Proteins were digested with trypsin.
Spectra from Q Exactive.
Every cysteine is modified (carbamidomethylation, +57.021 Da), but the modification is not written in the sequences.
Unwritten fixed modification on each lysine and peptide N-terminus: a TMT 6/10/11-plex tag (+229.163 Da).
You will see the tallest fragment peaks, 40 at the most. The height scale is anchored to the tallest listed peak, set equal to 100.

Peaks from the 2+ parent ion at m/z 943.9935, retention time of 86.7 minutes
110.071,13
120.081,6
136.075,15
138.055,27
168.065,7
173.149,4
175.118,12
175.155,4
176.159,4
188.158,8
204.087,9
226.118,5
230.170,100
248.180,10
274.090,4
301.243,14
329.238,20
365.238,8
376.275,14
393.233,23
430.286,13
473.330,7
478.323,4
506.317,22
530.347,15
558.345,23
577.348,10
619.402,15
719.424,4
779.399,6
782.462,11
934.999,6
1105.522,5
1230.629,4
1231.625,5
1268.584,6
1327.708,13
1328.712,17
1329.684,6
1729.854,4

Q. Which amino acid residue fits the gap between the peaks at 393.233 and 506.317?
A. Spacing 113.084 -> leucine or isoleucine (L/I), residue mass 113.084.

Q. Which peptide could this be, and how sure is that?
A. YLLYYYSDSNK
P(correct): 0.90
Other contenders: none in contention

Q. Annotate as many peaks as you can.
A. immonium Y 136.075 | intact tag 230.170 | a1 365.238 | y1 376.275 | b1 393.233 | a2 478.323 | b2 506.317 | y3 577.348 | b3 619.402 | y5 779.399 | b4 782.462 | precursor-H2O^2+ 934.999 | y7 1105.522 | y8 1268.584

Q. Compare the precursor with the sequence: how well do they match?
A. The m/z calculates to 944.0007, so the error is -7.6 ppm.